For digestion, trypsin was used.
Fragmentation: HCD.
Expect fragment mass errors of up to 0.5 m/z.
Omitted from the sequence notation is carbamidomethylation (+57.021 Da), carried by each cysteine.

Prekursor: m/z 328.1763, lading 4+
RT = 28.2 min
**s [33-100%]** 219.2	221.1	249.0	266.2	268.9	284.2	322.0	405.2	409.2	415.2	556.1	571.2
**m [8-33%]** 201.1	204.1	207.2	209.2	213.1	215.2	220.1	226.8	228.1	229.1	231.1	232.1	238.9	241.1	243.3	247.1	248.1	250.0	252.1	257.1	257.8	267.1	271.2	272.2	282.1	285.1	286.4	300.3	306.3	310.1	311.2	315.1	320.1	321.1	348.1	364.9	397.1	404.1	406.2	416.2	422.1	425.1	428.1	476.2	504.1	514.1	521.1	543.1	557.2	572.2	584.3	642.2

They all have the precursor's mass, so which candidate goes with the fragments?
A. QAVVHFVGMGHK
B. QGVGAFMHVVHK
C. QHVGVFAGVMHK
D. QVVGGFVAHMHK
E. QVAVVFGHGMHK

QHVGVFAGVMHK, option C.

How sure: high, 99%
Fragment annotation: [(215.2, "y6(3+)"), (248.1, "b2-18"), (266.2, "b2"), (284.2, "y2"), (322.0, "y6(2+)"), (415.2, "y3"), (422.1, "b4"), (571.2, "y5"), (572.2, "y5 isotope"), (642.2, "y6")]